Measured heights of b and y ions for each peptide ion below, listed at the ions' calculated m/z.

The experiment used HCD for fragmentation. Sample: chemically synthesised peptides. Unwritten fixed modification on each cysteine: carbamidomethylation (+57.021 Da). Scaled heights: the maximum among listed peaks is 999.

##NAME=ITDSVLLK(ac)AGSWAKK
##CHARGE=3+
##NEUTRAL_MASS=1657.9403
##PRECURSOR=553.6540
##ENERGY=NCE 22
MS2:
215.139; 140 "b2",
515.806; 10 "y9(2+)",
516.266; 10 "b5",
572.348; 50 "y10(2+)",
621.882; 30 "y11(2+)",
665.398; 100 "y12(2+)",
676.378; 20 "y6",
722.912; 999 "y13(2+)",
747.415; 20 "y7",
773.435; 919 "y14(2+)",
917.520; 10 "y8"

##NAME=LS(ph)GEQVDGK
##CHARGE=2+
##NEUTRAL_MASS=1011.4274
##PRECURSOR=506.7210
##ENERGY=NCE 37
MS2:
147.113; 130 "y1",
204.134; 939 "y2",
281.090; 60 "b2",
319.161; 999 "y3",
418.230; 549 "y4",
546.288; 290 "y5",
675.331; 100 "y6",
732.352; 190 "y7",
899.351; 50 "y8"

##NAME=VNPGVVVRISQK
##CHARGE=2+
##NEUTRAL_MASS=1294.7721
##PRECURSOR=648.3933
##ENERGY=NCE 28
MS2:
147.113; 40 "y1",
214.119; 100 "b2",
362.203; 10 "y3",
368.193; 10 "b4",
467.261; 30 "b5",
541.838; 999 "y10(2+)",
566.330; 20 "b6",
598.859; 100 "y11(2+)",
631.389; 20 "y5",
730.457; 30 "y6",
829.525; 80 "y7",
928.594; 20 "y8",
985.615; 40 "y9",
1082.668; 150 "y10"

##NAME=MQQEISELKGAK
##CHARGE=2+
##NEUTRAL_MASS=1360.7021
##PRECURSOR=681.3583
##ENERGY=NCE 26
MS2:
147.113; 140 "y1",
260.106; 729 "b2",
275.171; 220 "y3",
388.165; 260 "b3",
403.266; 100 "y4",
516.350; 100 "y5",
517.208; 280 "b4",
551.809; 330 "y10(2+)",
615.838; 240 "y11(2+)",
630.292; 100 "b5",
645.393; 110 "y6",
732.425; 629 "y7",
845.509; 470 "y8",
959.450; 20 "b8",
974.552; 529 "y9",
1102.610; 999 "y10",
1215.604; 70 "b11",
1230.669; 30 "y11"

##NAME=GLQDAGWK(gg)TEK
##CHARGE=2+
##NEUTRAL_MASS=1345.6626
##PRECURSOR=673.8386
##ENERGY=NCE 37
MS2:
147.113; 330 "y1",
171.113; 450 "b2",
276.155; 160 "y2",
299.171; 160 "b3",
377.203; 679 "y3",
403.214; 50 "y5(2+)",
414.198; 100 "b4",
431.725; 30 "y6(2+)",
467.243; 60 "y7(2+)",
485.235; 30 "b5",
542.257; 30 "b6",
619.341; 999 "y4",
728.336; 20 "b7",
805.420; 390 "y5",
862.442; 859 "y6",
933.479; 619 "y7",
1048.506; 699 "y8",
1176.564; 80 "y9"

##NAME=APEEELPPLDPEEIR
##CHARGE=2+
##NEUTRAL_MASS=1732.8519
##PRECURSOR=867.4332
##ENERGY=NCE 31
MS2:
169.097; 30 "b2",
288.203; 60 "y2",
298.140; 50 "b3",
427.182; 60 "b4",
533.282; 130 "y9(2+)",
556.225; 210 "b5",
643.341; 509 "y5",
669.309; 170 "b6",
758.368; 20 "y6",
968.505; 110 "y8",
1065.557; 999 "y9",
1178.642; 110 "y10",
1436.727; 20 "y12"

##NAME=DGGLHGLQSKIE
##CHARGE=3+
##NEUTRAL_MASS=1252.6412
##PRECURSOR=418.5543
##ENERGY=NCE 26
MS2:
148.060; 400 "y1",
173.056; 330 "b2",
230.077; 50 "b3",
238.639; 40 "y4(2+)",
240.614; 20 "b5(2+)",
261.145; 320 "y2",
302.669; 969 "y5(2+)",
325.666; 30 "b7(2+)",
389.239; 150 "y3",
456.251; 490 "y8(2+)",
476.271; 989 "y4",
480.220; 40 "b5",
512.793; 170 "y9(2+)",
537.242; 80 "b6",
541.304; 939 "y10(2+)",
553.801; 40 "b11(2+)",
569.814; 999 "y11(2+)",
604.330; 280 "y5",
650.326; 190 "b7",
774.436; 170 "y7",
778.384; 50 "b8"

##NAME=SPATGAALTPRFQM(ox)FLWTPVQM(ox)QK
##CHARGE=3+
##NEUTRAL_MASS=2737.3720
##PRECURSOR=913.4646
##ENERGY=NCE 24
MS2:
185.092; 300 "b2",
256.129; 500 "b3",
357.177; 500 "b4",
373.697; 100 "y6(2+)",
414.198; 200 "b5",
485.235; 300 "b6",
556.273; 400 "b7",
669.357; 300 "b8",
746.387; 799 "y6",
770.404; 200 "b9",
796.898; 200 "b15(2+)",
847.434; 599 "y7",
853.440; 400 "b16(2+)",
946.480; 200 "b17(2+)",
984.995; 699 "y15(2+)",
997.004; 300 "b18(2+)",
1033.514; 500 "y8",
1035.519; 699 "y16(2+)",
1092.061; 799 "y17(2+)",
1127.579; 699 "y18(2+)",
1146.598; 100 "y9",
1163.098; 300 "y19(2+)",
1191.609; 999 "y20(2+)",
1242.132; 300 "y21(2+)",
1277.651; 200 "y22(2+)"

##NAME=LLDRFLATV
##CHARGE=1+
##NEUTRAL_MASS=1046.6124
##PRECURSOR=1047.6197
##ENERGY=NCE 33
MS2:
227.175; 130 "b2",
342.202; 110 "b3",
498.303; 480 "b4",
645.372; 90 "b5",
706.425; 999 "y6",
758.456; 120 "b6",
829.493; 190 "b7",
930.541; 110 "b8"

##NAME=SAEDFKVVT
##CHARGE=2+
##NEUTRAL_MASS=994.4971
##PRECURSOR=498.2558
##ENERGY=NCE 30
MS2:
120.066; 490 "y1",
159.076; 999 "b2",
219.134; 110 "y2",
288.119; 80 "b3",
389.193; 30 "b7(2+)",
403.146; 70 "b4",
446.297; 90 "y4",
550.214; 100 "b5",
593.366; 120 "y5",
678.309; 110 "b6",
708.393; 160 "y6",
777.378; 470 "b7",
837.435; 270 "y7",
876.446; 160 "b8",
908.472; 10 "y8"

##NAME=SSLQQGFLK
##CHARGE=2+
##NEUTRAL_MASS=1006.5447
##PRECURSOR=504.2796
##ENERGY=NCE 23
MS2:
147.113; 244 "y1",
175.071; 390 "b2",
260.197; 183 "y2",
288.155; 97 "b3",
360.706; 85 "y6(2+)",
407.265; 61 "y3",
416.214; 122 "b4",
417.248; 731 "y7(2+)",
460.764; 195 "y8(2+)",
464.287; 280 "y4",
544.273; 85 "b5",
592.345; 585 "y5",
601.294; 24 "b6",
720.404; 999 "y6",
748.362; 61 "b7",
833.488; 670 "y7",
861.446; 61 "b8",
920.520; 37 "y8"

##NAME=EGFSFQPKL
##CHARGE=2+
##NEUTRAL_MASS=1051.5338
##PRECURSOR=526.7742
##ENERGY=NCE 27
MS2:
132.102; 50 "y1",
187.071; 110 "b2",
260.197; 120 "y2",
316.692; 20 "y5(2+)",
334.140; 50 "b3",
357.250; 999 "y3",
360.208; 30 "y6(2+)",
421.172; 20 "b4",
433.742; 90 "y7(2+)",
462.253; 10 "y8(2+)",
485.308; 200 "y4",
632.377; 370 "y5",
696.299; 30 "b6",
719.409; 589 "y6",
866.477; 130 "y7",
923.499; 80 "y8"